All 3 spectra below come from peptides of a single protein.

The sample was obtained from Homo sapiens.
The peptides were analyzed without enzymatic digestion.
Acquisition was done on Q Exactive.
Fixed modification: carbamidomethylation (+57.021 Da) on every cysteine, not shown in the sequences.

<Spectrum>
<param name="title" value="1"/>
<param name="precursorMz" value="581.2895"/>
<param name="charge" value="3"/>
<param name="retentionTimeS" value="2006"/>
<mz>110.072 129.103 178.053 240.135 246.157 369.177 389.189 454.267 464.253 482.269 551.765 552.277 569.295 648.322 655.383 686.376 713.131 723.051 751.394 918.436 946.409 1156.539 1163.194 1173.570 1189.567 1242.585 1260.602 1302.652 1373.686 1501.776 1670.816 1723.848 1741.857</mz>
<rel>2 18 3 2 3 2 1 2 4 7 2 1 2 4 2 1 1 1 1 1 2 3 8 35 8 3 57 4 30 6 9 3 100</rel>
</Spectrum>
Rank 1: [-17.0265]-QEKLSPLGEEMRDRA 99%
Peak assignments:
m/z 246.157: y2
m/z 369.177: b3
m/z 389.189: y6 2+
m/z 454.267: a4
m/z 464.253: b4-H2O
m/z 482.269: b4
m/z 569.295: b5
m/z 648.322: y5
m/z 751.394: y13 2+
m/z 946.409: y8-NH3
m/z 1156.539: y10-NH3
m/z 1173.570: y10
m/z 1242.585: y11-H2O
m/z 1260.602: y11
m/z 1373.686: y12
m/z 1501.776: y13
m/z 1741.857: parent

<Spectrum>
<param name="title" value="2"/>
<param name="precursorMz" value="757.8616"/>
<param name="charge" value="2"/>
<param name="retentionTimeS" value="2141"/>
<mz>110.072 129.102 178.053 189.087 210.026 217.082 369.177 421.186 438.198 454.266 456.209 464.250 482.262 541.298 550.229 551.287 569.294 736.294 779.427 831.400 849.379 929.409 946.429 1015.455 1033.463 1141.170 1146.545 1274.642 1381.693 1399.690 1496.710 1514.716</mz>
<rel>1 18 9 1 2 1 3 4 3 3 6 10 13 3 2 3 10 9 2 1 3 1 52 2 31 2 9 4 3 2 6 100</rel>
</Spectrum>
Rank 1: [-17.0265]-QEKLSPLGEEMRD 99%
Peak assignments:
m/z 369.177: b3
m/z 421.186: y3
m/z 454.266: a4
m/z 464.250: b4-H2O
m/z 482.262: b4
m/z 541.298: a5
m/z 550.229: y4
m/z 551.287: b5-H2O
m/z 569.294: b5
m/z 736.294: y6
m/z 779.427: b7
m/z 849.379: y7
m/z 929.409: y8-NH3
m/z 946.429: y8
m/z 1015.455: y9-H2O
m/z 1033.463: y9
m/z 1146.545: y10
m/z 1274.642: y11
m/z 1514.716: parent

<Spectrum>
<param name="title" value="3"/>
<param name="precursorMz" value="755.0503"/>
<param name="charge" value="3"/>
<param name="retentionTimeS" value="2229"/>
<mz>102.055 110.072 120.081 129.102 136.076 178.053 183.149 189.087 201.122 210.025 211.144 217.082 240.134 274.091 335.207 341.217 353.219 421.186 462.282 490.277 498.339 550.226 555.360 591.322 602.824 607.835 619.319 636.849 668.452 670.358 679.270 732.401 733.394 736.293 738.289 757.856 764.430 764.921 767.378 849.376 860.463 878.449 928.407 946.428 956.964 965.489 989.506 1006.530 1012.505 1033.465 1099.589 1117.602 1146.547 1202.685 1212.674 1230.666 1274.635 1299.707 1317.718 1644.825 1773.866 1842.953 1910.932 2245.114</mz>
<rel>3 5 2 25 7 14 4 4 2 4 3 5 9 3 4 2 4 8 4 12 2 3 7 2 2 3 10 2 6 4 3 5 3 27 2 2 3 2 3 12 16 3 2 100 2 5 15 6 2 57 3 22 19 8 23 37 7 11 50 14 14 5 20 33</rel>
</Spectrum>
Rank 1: [-17.0265]-QKLHELQEKLSPLGEEMRD 99%
Peak assignments:
m/z 102.055: imm(E)
m/z 110.072: imm(H)
m/z 183.149: int(PL-CO)
m/z 201.122: int(LS)
m/z 211.144: int(PL)
m/z 240.134: b2
m/z 335.207: b3-H2O
m/z 353.219: b3
m/z 421.186: y3
m/z 462.282: a4
m/z 490.277: b4
m/z 550.226: y4
m/z 591.322: a5
m/z 619.319: b5
m/z 679.270: y5
m/z 732.401: b6
m/z 736.293: y6
m/z 757.856: y13-NH3 2+
m/z 764.430: b13 2+
m/z 849.376: y7
m/z 860.463: b7
m/z 946.428: y8
m/z 989.506: b8
m/z 1012.505: y17 2+
m/z 1033.465: y9
m/z 1099.589: b9-H2O
m/z 1117.602: b9
m/z 1146.547: y10
m/z 1212.674: b10-H2O
m/z 1274.635: y11
m/z 1299.707: b11-H2O
m/z 1317.718: b11
m/z 1644.825: y14
m/z 1773.866: y15
m/z 1842.953: b16
m/z 1910.932: y16

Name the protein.
Apolipoprotein A-I (APOA1, P02647).

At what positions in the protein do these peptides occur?
QKLHELQEKLSPLGEEMRD (156-174), QEKLSPLGEEMRD (162-174), QEKLSPLGEEMRDRA (162-176).

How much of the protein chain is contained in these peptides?
Covered residues: 21/267 (8%).